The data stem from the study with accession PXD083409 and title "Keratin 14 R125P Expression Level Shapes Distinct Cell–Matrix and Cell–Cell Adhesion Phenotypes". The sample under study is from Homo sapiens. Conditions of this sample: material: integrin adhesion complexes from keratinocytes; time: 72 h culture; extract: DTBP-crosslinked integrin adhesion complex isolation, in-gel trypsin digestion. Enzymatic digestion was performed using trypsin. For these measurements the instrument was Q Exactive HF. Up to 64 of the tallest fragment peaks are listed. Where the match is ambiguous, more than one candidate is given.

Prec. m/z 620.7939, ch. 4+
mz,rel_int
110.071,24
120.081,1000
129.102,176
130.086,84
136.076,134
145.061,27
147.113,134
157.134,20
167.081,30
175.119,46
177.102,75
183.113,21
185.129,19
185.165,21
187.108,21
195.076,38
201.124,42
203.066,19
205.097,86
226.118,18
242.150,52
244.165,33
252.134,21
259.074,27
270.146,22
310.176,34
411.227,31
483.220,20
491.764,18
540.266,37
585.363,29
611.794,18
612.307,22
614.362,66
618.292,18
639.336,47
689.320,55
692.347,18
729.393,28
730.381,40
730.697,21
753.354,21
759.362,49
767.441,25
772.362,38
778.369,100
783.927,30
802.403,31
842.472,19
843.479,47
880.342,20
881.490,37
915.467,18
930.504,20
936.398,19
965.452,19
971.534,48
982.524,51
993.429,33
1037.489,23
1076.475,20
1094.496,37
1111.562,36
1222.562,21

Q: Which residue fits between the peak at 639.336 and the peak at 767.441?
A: Here the gap is 128.105, a match for lysine (K) with its residue mass of 128.095.

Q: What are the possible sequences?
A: FGSDDEGRYLTQETNKVETYK
Probability: 99%

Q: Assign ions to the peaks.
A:
120.081,immonium F
129.102,y1-H2O
147.113,y1
136.076,immonium Y
778.369,y20+++
205.097,b2
130.086,y1-NH3
177.102,a2
982.524,y8
759.362,y19+++
639.336,y5
540.266,y4
1111.562,y9
310.176,y2
411.227,y3
145.061,internal-GS
767.441,y6
203.066,internal-SD
611.794,y10-NH3++
491.764,y8++
915.467,y15++

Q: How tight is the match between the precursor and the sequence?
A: The expected m/z is 620.7949, making the error -1.5 ppm.

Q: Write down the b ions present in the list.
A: b2.